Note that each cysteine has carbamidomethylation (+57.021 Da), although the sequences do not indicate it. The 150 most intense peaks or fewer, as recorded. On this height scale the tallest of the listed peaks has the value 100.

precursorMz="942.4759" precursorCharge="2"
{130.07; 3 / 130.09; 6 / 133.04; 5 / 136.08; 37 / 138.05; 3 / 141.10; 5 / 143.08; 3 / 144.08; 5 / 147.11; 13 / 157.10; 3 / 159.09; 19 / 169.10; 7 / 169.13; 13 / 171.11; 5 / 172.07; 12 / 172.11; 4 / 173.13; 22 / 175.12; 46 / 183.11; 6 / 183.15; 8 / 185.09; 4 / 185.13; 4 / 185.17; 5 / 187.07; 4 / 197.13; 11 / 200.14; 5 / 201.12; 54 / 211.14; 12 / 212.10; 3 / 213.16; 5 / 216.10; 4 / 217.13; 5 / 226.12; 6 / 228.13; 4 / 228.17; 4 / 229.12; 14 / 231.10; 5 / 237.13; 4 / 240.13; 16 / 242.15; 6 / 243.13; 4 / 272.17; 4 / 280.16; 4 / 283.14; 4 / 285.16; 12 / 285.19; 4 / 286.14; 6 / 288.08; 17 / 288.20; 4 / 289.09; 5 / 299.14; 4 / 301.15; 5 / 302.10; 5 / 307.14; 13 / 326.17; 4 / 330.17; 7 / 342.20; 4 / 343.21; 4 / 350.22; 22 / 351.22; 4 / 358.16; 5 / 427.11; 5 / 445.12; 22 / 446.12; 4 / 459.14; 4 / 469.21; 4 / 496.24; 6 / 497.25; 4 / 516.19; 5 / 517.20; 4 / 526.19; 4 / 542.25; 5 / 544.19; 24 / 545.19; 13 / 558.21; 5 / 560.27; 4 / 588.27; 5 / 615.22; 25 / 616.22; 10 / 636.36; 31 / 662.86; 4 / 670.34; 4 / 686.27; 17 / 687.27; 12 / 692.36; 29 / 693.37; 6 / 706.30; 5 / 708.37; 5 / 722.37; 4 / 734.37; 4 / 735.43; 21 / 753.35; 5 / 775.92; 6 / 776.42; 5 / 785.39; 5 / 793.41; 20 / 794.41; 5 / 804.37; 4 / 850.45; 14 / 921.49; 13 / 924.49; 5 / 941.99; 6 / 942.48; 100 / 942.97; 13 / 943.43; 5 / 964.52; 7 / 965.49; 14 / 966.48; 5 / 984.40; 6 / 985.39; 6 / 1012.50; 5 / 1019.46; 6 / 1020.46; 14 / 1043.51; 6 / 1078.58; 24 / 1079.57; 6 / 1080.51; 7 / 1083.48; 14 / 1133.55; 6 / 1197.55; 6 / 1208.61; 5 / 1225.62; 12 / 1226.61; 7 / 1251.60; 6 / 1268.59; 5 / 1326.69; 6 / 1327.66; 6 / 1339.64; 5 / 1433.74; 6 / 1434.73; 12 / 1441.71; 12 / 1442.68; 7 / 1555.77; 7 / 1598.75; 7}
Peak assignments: 175.12 = y1, 636.36 = y5, 735.43 = y6, 850.45 = y7, 965.49 = y8, 1078.58 = y9, 1225.62 = y10, 1326.69 = y11, 1441.71 = y12, 201.12 = b2, 330.17 = b3, 1208.61 = y10-NH3, 183.11 = b2-H2O, 1327.66 = b12-H2O, 1555.77 = b14-NH3, 173.13 = a2, 942.48 = p(2+), 342.20 = int(VEL), 358.16 = int(ELD), 942.97 = p(2+) 13C, 966.48 = y8 13C
Shortlist:
- TVELDTFLN(deam)DVPVQHR, probability 0.99
Bonds covered: 11 of 15; Neutral mass: 1882.937 Da; Residues whose order the peaks leave open: T1-V2, P12-H15

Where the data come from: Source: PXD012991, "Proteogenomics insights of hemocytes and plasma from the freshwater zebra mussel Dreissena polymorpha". Taxon: Dreissena polymorpha. The peptides result from digestion with trypsin. Instrument: Q Exactive.